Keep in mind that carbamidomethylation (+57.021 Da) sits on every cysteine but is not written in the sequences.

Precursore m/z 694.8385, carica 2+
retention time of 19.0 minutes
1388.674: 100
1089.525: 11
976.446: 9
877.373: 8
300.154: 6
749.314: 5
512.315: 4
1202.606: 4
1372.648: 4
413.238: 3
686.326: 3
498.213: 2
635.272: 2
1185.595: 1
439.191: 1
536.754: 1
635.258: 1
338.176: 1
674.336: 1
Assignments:
y2 338.176
y3 498.213
y4 635.272
y5 749.314
y6 877.373
y6^2 439.191
y7 976.446
y8 1089.525
y9 1202.606
b3 300.154
b4 413.238
b5 512.315
y8-NH3^2 536.754
y9-NH3 1185.595
precursor-NH3^2 686.326
precursor 1388.674
Top candidate: GEILVQNHCYR (very high, 99%)
Theoretical neutral mass: 1387.6667 Da; Precursor mass error: -3.0 ppm; Intensity explained: 96%; Bond coverage: 8 of 10; From protein: Imidazolonepropionase related amidohydrolase (CCNA_02050, A0A0H3C824); Residues: 293-303; Protein's organism: Caulobacter vibrioides; Measured neutral mass: 1387.662 Da

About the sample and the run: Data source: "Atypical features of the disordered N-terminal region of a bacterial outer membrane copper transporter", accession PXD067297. Organism of origin: Caulobacter vibrioides NA1000. Conditions of this sample: strain: NA1000; medium: PYE. Proteolysis: trypsin. The experiment used timsTOF Pro as its mass spectrometer.